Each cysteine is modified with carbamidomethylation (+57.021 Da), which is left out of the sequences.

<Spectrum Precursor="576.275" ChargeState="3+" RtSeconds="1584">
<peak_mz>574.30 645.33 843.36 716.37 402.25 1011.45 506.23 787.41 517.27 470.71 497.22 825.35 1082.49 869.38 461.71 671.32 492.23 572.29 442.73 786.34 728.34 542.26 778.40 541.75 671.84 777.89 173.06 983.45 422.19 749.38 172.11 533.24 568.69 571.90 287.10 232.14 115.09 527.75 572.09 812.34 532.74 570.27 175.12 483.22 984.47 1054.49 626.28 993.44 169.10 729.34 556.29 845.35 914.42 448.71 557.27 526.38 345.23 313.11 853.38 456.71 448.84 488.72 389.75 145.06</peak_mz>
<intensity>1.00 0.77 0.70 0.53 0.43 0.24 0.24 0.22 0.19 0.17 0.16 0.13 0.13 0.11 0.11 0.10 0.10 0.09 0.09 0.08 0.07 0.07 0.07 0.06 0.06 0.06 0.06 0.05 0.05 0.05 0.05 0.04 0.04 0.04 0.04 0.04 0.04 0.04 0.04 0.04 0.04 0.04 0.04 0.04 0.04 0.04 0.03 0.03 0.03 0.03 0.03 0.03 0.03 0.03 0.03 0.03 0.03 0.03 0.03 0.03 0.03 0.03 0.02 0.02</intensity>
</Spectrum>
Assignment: DGGGVRDEGPAAAGDGLGR
Est. probability: 99%
Mods: none; Monoisotopic mass: 1725.8030 Da; Intensity explained: 82%; Bonds covered: 14 of 18; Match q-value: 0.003; Observed mass: 1725.803 Da
Fragment matches:
ion	m/z
a2	145.06
internal-PA	169.10
b2	173.06
y1	175.12
y2	232.14
b4	287.10
y3	345.23
y4	402.25
b9++	422.19
y10++	442.73
b10-H2O++	461.71
b10++	470.71
internal-PAAAGD	483.22
b11-H2O++	497.22
b11++	506.23
y5	517.27
b12-H2O++	532.74
b12-H2O++ isotope	533.24
b12++	541.75
y6-H2O	556.29
y6-NH3	557.27
precursor-H2O+++	570.27
y6	574.30
y7	645.33
y8	716.37
y16++	749.38
y17++	777.89
b8	786.34
y9	787.41
b9-H2O	825.35
b9	843.36
a11	983.45
b11-H2O	993.44
b11	1011.45
a12	1054.49
b12	1082.49

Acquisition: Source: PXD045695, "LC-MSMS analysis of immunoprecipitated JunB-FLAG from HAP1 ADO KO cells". The analysed material came from Homo sapiens. The sample: strain: HAP1; material: cells; genotype: ADO knockout, transfected with JUNB-FLAG plasmid; health: chronic myelogenous leukemia derived cell line; treatment: non-targeting control siRNA; dose: 25 nM siRNA; medium: IMDM; extract: JUNB-FLAG immunoprecipitation (Flag-Trap), Arg-C digest. Fragment spectra were generated by HCD and measured on Orbitrap Eclipse.